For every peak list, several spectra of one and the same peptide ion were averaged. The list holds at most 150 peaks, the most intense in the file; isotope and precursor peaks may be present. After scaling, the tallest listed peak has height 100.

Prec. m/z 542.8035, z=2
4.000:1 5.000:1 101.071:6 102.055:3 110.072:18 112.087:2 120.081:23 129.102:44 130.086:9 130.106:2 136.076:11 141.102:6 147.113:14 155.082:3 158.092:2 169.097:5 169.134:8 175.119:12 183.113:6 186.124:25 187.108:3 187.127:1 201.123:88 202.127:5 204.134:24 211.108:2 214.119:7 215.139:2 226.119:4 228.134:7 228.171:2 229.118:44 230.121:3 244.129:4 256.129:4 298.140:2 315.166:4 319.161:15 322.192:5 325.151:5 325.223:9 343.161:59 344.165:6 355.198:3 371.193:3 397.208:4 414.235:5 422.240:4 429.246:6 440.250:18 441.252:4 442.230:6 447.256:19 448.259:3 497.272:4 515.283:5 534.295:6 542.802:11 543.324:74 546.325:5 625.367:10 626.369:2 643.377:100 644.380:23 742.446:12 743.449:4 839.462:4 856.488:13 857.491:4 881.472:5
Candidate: DLNVPVKDGK - near certain, 99%
Modified residues: none
Theoretical neutral mass: 1083.5924 Da
Bonds covered: 8 of 9
Taxon: Escherichia coli
Residues the ladder does not order: D1-L2
Fragment assignments:
| m/z | ion |
|---|---|
| 147.113 | y(1) |
| 204.134 | y(2) |
| 319.161 | y(3) |
| 447.256 | y(4) |
| 546.325 | y(5) |
| 643.377 | y(6) |
| 322.192 | y(6)++ |
| 742.446 | y(7) |
| 856.488 | y(8) |
| 229.118 | b(2) |
| 343.161 | b(3) |
| 442.230 | b(4) |
| 881.472 | b(8) |
| 129.102 | y(1)-H2O |
| 130.086 | y(1)-NH3 |
| 186.124 | y(2)-H2O |
| 187.108 | y(2)-NH3 |
| 429.246 | y(4)-H2O |
| 625.367 | y(6)-H2O |
| 839.462 | y(8)-NH3 |
| 211.108 | b(2)-H2O |
| 325.151 | b(3)-H2O |
| 201.123 | a(2) |
| 315.166 | a(3) |
| 414.235 | a(4) |
| 534.295 | parent-NH3++ |
| 542.802 | parent++ |
| 214.119 | internal NV |
| 228.134 | internal LN |
| 228.171 | internal VK |
| 244.129 | internal KD |
| 325.223 | internal PVK |
| 440.250 | internal PVKD |
| 497.272 | internal PVKDG |
| 130.106 | y(1)-H2O iso1 |
| 187.127 | y(2)-H2O iso1 |
| 202.127 | a(2) iso1 |
| 230.121 | b(2) iso1 |
| 344.165 | b(3) iso1 |
| 441.252 | internal PVKD iso1 |
| 448.259 | y(4) iso1 |
| 626.369 | y(6)-H2O iso1 |
| 644.380 | y(6) iso1 |
| 743.449 | y(7) iso1 |
| 857.491 | y(8) iso1 |

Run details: Organism: Escherichia coli. Which fragmentation method? HCD.